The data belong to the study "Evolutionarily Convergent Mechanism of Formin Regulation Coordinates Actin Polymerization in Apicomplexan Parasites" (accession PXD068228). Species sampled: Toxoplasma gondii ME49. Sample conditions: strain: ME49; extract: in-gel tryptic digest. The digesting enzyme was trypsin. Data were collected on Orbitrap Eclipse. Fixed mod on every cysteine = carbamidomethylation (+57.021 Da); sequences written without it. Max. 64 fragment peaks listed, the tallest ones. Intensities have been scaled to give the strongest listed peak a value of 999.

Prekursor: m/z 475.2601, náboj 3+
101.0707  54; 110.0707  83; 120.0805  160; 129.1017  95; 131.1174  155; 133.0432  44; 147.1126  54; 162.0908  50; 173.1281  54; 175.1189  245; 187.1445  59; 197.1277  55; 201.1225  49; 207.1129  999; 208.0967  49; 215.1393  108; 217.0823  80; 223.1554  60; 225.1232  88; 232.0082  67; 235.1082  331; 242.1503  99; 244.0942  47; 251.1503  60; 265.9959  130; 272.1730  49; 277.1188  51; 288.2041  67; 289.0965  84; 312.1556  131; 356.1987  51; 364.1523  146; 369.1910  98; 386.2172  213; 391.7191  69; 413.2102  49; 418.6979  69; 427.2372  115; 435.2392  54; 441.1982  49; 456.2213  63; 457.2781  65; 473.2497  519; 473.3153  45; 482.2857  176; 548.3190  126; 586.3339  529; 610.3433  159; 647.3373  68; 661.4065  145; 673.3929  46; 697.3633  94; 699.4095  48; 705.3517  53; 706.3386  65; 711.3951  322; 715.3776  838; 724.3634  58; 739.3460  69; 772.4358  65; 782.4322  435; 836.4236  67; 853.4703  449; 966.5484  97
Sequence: LQDTLAATQGHIR
P(correct): 0.99
Modifications: none
Error: +0.4 ppm
Share of listed intensity explained: 29%
Bonds covered: 9 of 12
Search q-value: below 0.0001
Organism: Toxoplasma gondii
Stretches of unproven order: L1-Q2, D3-T4, G10-H11
Annotation:
m/z 101.0707: immonium Q
m/z 110.0707: immonium H
m/z 175.1189: y1
m/z 225.1232: b2-NH3
m/z 242.1503: b2
m/z 288.2041: y2
m/z 356.1987: y6^2
m/z 391.7191: y7^2
m/z 427.2372: y8^2
m/z 441.1982: b4-NH3
m/z 482.2857: y4
m/z 610.3433: y5
m/z 647.3373: y12-NH3^2
m/z 711.3951: y6
m/z 782.4322: y7
m/z 853.4703: y8
m/z 966.5484: y9